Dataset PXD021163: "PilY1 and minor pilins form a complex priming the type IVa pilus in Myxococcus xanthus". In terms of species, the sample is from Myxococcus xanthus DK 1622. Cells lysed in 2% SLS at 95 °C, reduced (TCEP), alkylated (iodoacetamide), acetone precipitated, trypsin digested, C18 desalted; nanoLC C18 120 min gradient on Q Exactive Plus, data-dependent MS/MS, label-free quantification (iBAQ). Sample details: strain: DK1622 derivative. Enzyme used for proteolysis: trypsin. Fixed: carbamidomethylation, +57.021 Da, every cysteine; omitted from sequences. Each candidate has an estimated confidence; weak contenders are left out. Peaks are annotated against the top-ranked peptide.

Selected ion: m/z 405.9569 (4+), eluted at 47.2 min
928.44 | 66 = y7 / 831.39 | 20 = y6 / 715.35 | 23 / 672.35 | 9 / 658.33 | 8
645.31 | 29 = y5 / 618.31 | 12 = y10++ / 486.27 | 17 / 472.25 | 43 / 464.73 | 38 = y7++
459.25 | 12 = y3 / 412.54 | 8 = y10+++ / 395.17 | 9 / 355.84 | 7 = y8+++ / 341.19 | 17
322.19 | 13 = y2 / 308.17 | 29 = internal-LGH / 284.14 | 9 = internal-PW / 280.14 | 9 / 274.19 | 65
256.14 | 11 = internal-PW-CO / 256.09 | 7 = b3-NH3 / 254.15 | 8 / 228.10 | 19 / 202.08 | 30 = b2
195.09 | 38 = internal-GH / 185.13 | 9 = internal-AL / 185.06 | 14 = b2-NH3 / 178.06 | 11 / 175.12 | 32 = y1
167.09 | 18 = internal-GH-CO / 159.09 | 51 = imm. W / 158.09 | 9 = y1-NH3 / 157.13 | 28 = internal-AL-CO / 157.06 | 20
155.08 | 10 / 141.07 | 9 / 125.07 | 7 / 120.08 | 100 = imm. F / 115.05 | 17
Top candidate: SNALLGHPWGEHFR
Match confidence: 99%
Mods: none | Calculated monoisotopic mass: 1619.7957 Da | Error: +1.7 ppm | Share of listed intensity explained: 66% | Cleavages seen: 9 of 13 | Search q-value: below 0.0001 | Order not shown by the fragments: S1-N2, A3-L4, L5-G6, G10-E11